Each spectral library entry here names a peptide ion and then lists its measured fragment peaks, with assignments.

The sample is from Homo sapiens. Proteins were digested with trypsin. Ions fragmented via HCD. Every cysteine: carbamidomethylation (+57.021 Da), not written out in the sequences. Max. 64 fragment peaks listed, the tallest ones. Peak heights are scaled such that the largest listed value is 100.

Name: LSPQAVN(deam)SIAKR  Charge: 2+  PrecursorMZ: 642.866
101.07 (12) (imm(Q))
102.06 (17)
110.07 (70)
113.07 (4)
115.09 (35)
116.07 (51)
120.08 (19)
127.09 (4)
129.07 (10)
129.10 (100)
130.07 (5)
130.09 (12)
133.04 (5)
136.08 (32)
142.12 (11)
143.12 (4)
147.11 (21)
155.08 (12)
159.09 (21)
164.12 (4)
167.08 (5)
173.13 (11) (a2)
175.12 (64) (y1)
185.09 (4)
186.12 (4)
187.14 (13)
198.12 (17)
200.10 (4)
200.14 (5)
201.12 (8) (b2)
209.14 (15)
213.09 (4)
215.14 (5)
217.14 (5)
218.15 (8)
226.12 (77)
237.13 (13)
240.13 (8)
256.13 (4)
267.11 (9)
297.16 (46) (int(PQA))
303.21 (40) (y2)
341.18 (4)
368.23 (8)
379.20 (4)
396.22 (13) (int(PQAV))
418.24 (4)
485.28 (8) (y9-18^2)
485.77 (16) (y9-17^2)
498.26 (4)
511.25 (9) (int(PQAVN(deam)))
525.29 (19)
542.81 (47) (y10^2)
574.37 (61) (y5)
586.33 (9) (y11^2)
673.37 (18)
689.39 (80) (y6)
786.44 (4)
788.47 (43) (y7)
841.49 (4) (y8-18)
859.50 (76) (y8)
970.53 (11) (y9-17)
987.55 (13) (y9)
1084.60 (12) (y10)
Confidence: very high

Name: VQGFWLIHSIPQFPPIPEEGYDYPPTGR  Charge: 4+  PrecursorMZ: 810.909
110.07 (3) (imm(H))
115.09 (4)
119.05 (3)
120.08 (11) (imm(F))
136.08 (30) (imm(Y))
159.09 (3) (imm(W))
175.12 (4) (y1)
183.15 (9)
193.10 (4)
195.11 (6) (int(PP))
199.11 (16) (int(PT))
211.11 (4) (b2-17)
226.12 (20) (int(PQ))
227.10 (23) (int(PE))
228.13 (7) (b2)
232.14 (5) (y2)
264.15 (20) (y5^2)
279.10 (3) (int(YD))
280.20 (14)
285.16 (3) (b3)
308.20 (20) (int(PPI))
333.19 (3) (y3)
336.12 (3) (int(GYD))
345.19 (3)
356.14 (15) (int(PEE))
370.21 (4)
371.19 (6)
373.19 (11) (int(PQF))
413.17 (8) (int(PEEG))
427.27 (3)
430.24 (31) (y4)
447.15 (4)
455.27 (3) (int(FPPI))
467.26 (6)
510.27 (5) (y5-17)
527.29 (100) (y5)
534.29 (3) (int(PPIPE))
548.23 (6)
577.33 (3)
652.38 (6)
663.34 (3)
680.38 (10) (int(PQFPPI))
690.36 (52) (y6)
690.81 (9) (y12^2)
691.26 (13) (int(PEEGYD))
703.88 (4) (b12^2)
711.87 (4)
712.37 (4)
768.41 (4) (b13-18^2)
805.38 (18) (y7)
844.39 (4)
936.51 (4)
954.53 (3)
968.45 (5) (y8)
981.54 (3) (b8)
998.44 (7)
1025.47 (12) (y9)
1050.55 (3) (b9-18)
1068.56 (3) (b9)
1154.50 (7) (y10)
1163.64 (10) (b10-18)
1181.65 (10) (b10)
1380.61 (9) (y12)
1553.82 (7) (b13)
Confidence: very high

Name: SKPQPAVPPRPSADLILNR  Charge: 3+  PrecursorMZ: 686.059
101.07 (3) (imm(Q))
102.06 (3)
110.07 (10)
112.09 (3) (imm(R-17))
115.09 (21)
120.08 (8)
129.07 (3)
129.10 (65)
130.09 (5)
136.08 (23)
141.10 (4) (int(PA-28))
143.12 (3) (int(AV-28))
147.11 (6)
158.09 (3) (y1-17)
169.10 (13) (int(PA))
171.11 (3) (int(AV))
173.13 (15)
175.12 (18) (y1)
185.16 (7)
198.12 (15) (b2-18)
201.12 (8)
216.10 (3)
216.13 (6) (b2)
225.04 (4)
226.12 (34) (int(PQ))
228.20 (6)
239.10 (3)
254.15 (3)
268.17 (5) (int(PAV))
299.06 (3)
334.19 (3)
355.07 (5)
359.03 (12)
361.03 (5)
394.21 (3) (int(PQPA))
406.21 (3)
429.09 (3)
430.09 (4)
504.28 (3)
534.34 (4)
576.00 (4)
585.81 (4)
628.42 (15) (y5)
663.38 (5)
666.37 (13) (y12-17^2)
674.89 (28) (y12^2)
724.43 (5) (y13^2)
759.95 (5) (y14^2)
791.48 (7)
799.46 (3) (y15-18^2)
799.96 (5) (y15-17^2)
808.47 (100) (y15^2)
863.98 (9) (y16-17^2)
872.50 (3) (y16^2)
872.99 (4) (y16^2 M+1)
896.47 (3)
920.52 (4)
921.02 (31) (y17^2)
988.53 (10)
998.56 (6) (y9)
1007.56 (10)
1170.62 (5)
1213.63 (3)
1331.74 (4) (y12-17)
Confidence: very high